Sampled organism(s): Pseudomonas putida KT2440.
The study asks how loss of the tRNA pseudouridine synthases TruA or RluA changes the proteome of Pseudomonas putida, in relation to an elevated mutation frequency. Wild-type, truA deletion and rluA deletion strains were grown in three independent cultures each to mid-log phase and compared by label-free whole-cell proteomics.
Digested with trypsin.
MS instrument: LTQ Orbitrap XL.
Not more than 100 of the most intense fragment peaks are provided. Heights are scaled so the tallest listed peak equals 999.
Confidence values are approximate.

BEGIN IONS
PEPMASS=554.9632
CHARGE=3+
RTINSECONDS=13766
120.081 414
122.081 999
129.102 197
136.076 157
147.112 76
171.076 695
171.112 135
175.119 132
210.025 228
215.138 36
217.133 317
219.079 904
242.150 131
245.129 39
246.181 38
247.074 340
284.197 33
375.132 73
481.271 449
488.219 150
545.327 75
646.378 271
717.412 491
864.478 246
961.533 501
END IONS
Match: DMAGLLTPFATGELVK [0.99]
Modifications: none; Calculated monoisotopic mass: 1661.8698 Da; Error: -1.2 ppm; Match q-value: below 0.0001; Precursor neutral mass: 1661.868 Da
Peaks accounted for: 147.112 y1 | 246.181 y2 | 545.327 y5 | 646.378 y6 | 717.412 y7 | 864.478 y8 | 961.533 y9 | 481.271 y9++ | 247.074 b2 | 375.132 b4 | 488.219 b5 | 129.102 y1-H2O | 219.079 a2 | 171.112 GL internal | 215.138 LT internal | 217.133 PF-CO internal | 242.150 AGL internal | 245.129 PF internal | 284.197 GLL internal | 120.081 imm(F)